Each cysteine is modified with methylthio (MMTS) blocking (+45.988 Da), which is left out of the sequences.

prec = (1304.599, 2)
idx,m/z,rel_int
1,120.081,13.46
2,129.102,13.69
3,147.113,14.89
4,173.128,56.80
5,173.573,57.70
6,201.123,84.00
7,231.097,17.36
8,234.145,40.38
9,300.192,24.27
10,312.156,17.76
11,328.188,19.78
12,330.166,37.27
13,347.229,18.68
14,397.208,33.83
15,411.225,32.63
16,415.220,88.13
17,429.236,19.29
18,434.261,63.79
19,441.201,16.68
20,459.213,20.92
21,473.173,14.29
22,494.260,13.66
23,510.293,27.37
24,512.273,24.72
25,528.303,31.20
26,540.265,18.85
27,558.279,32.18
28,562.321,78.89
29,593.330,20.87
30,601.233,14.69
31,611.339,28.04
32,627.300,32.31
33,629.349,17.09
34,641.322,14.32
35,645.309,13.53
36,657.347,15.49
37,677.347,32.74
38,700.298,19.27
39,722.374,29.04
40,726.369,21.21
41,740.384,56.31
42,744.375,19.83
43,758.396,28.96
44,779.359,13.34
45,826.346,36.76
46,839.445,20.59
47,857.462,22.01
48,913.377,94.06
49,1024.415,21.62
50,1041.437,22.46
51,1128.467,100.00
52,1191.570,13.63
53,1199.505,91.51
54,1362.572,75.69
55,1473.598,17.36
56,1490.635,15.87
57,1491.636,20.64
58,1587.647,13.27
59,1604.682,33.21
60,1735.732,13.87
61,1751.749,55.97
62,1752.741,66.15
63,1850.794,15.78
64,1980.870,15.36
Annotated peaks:
| m/z | ion |
|---|---|
| 147.113 | y1 |
| 234.145 | y2 |
| 347.229 | y3 |
| 434.261 | y4 |
| 562.321 | y6 |
| 677.347 | y7 |
| 826.346 | y8 |
| 913.377 | y9 |
| 1041.437 | y10 |
| 1128.467 | y11 |
| 1199.505 | y12 |
| 1362.572 | y13 |
| 1490.635 | y14 |
| 1604.682 | y15 |
| 1751.749 | y16 |
| 1850.794 | y17 |
| 201.123 | b2 |
| 300.192 | b3 |
| 415.220 | b4 |
| 528.303 | b5 |
| 629.349 | b6 |
| 758.396 | b7 |
| 857.462 | b8 |
| 129.102 | y1-H2O |
| 1024.415 | y10-NH3 |
| 1473.598 | y14-NH3 |
| 1587.647 | y15-NH3 |
| 397.208 | b4-H2O |
| 510.293 | b5-H2O |
| 611.339 | b6-H2O |
| 740.384 | b7-H2O |
| 839.445 | b8-H2O |
| 173.128 | a2 |
| 231.097 | internal-TE |
| 312.156 | internal-DIT-H2O |
| 328.188 | internal-IVD |
| 330.166 | internal-DIT |
| 429.236 | internal-VDIT |
| 459.213 | internal-DITE |
| 120.081 | imm. F |
| 1491.636 | y14 isotope |
| 1752.741 | y16 isotope |
Plausible peptides:
  SIVDITEVFNQYASQSCDGASLSK: very strong
Chemical formula: C110H174N28O41S2
Calculated mass: 2607.1833 Da
Explained intensity: 77%
Backbone bonds with an ion: 21 of 23
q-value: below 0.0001
Protein: Trichohyalin (Tchh, A0A0B4J1F9)
Location: 7-30
Species: Mus musculus

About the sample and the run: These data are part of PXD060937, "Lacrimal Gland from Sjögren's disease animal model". The sample was obtained from Mus musculus. Conditions of this sample: material: lacrimal gland; strain: BALB/c; health: healthy control; time: 38 weeks of age; extract: urea lysate, S-Trap tryptic digest. Enzyme used for proteolysis: trypsin. The instrument in this experiment was Orbitrap Fusion ETD; ions were fragmented by HCD.